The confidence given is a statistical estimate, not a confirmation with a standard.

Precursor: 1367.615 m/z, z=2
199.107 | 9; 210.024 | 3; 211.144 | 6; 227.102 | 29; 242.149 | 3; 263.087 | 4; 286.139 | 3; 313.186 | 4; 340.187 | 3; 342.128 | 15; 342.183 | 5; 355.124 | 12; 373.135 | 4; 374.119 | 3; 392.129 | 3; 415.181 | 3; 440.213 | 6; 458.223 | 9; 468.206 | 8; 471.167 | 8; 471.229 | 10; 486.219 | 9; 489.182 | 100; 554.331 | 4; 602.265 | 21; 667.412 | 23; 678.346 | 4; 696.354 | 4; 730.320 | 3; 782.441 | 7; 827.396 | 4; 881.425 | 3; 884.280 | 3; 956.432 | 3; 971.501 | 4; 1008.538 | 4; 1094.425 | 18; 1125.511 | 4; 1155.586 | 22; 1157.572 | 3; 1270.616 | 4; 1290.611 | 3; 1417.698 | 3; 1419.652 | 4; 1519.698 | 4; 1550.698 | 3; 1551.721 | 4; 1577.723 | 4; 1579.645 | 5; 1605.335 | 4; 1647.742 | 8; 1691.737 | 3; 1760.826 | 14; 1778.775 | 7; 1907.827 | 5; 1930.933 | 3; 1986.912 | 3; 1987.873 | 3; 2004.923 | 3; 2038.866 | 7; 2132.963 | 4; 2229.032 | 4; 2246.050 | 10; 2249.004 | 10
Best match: EAN(+0.98)GLPIMESNC(+57.02)FDPSKIQLPEDE
Estimated probability: 0.95
Modifications: deamidation on N3 and carbamidomethylation on C12
Chemical formula: C116H180N28O44S2
Calculated monoisotopic mass: 2733.2150 Da
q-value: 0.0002
Protein: NADH dehydrogenase [ubiquinone] 1 beta subcomplex subunit 11, mitochondrial (NDUFB11, Q9NX14)
Measured neutral mass: 2733.215 Da
Residues whose order the peaks leave open: E1-G4, P6-I7, C12-F13, P15-S16, K17-I18, D23-E24
What each peak is: 263.09 is y2 +DE | 392.13 is y3 +E | 489.18 is y4 +P | 602.27 is y5 +L | 730.32 is y6 +Q | 971.50 is y8 +KI | 1155.59 is y10 +PS | 1270.62 is y11 +D | 1577.72 is y13 +C(+57.02)F | 1691.74 is y14 +N | 1778.78 is y15 +S | 1907.83 is y16 +E | 2038.87 is y17 +M | 2249.00 is y19 +PI | 373.14 is b4 | 486.22 is b5 +L | 696.35 is b7 +PI | 827.40 is b8 +M | 956.43 is b9 +E | 1579.65 is b14 | 2132.96 is b19 | 2246.05 is b20 +L | 374.12 is y3-H2O | 471.17 is y4-H2O | 355.12 is b4-H2O | 468.21 is b5-H2O | 678.35 is b7-H2O | 1987.87 is b18-NH3 | 2229.03 is b20-NH3 | 458.22 is a5 | 199.11 is int PE-CO | 211.14 is int LP | 227.10 is int PE | 242.15 is int IQ | 286.14 is int N(+0.98)GL | 313.19 is int PSK | 340.19 is int LPE | 342.13 is int PED | 342.18 is int PIM | 471.23 is int PIME | 554.33 is int PSKIQ | 667.41 is int PSKIQL

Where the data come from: Species listed for the study: Homo sapiens and Mus musculus. Protease for the digest: trypsin. Spectrometer: Q Exactive.